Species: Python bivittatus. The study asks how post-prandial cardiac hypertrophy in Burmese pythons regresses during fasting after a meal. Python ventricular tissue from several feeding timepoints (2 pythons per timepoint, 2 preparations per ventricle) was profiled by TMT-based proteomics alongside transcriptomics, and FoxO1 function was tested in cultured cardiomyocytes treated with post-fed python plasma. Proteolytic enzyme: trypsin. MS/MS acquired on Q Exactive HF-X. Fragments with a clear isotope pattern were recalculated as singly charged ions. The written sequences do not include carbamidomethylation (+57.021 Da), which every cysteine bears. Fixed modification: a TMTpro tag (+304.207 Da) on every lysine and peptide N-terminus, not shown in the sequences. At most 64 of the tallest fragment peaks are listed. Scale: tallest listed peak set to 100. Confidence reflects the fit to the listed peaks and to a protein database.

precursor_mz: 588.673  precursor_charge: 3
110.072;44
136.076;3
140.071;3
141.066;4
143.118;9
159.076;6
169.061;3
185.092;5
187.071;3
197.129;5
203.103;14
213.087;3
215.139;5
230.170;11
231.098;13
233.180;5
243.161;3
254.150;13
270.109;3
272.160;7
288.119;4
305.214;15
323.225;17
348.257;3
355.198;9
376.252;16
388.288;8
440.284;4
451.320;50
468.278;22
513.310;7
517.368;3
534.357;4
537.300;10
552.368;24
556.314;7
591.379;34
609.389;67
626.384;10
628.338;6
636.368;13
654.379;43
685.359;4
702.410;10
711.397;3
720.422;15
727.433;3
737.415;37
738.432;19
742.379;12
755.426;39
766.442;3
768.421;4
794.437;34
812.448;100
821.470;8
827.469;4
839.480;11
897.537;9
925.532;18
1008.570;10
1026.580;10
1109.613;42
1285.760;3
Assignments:
y1: 451.320
y2: 552.368
y3: 609.389
y4: 738.432
y5: 839.480
b1: 468.278
b3: 654.379
b4: 755.426
b5: 812.448
b6: 925.532
b7: 1026.580
y2-H2O: 534.357
y3-H2O: 591.379
y4-H2O: 720.422
y5-H2O: 821.470
b2-H2O: 537.300
b3-H2O: 636.368
b4-H2O: 737.415
b5-H2O: 794.437
b7-H2O: 1008.570
a1: 440.284
a3: 626.384
a4: 727.433
a6: 897.537
internal TG-H2O: 141.066
internal TG: 159.076
internal EG-H2O: 169.061
internal EG: 187.071
internal LT-H2O: 197.129
internal TE-CO: 203.103
internal TE-H2O: 213.087
internal LT: 215.139
internal TE: 231.098
internal TGL-H2O: 254.150
internal TEG-H2O: 270.109
internal TGL: 272.160
internal TEG: 288.119
imm(Y): 136.076
cleaved tag: 305.214
Likeliest peptide: YSVTGLTEGTK (very high, 99%)
Modified residues: only the fixed ones
Formula: C66[13C]14H132N14[15N]4O25
Calculated monoisotopic mass: 1762.9962 Da
Explained intensity: 74%
From protein: Titin (TTN, A0A9F5I8Y1)
Protein's organism: Python bivittatus
Order not shown by the fragments: S2-V3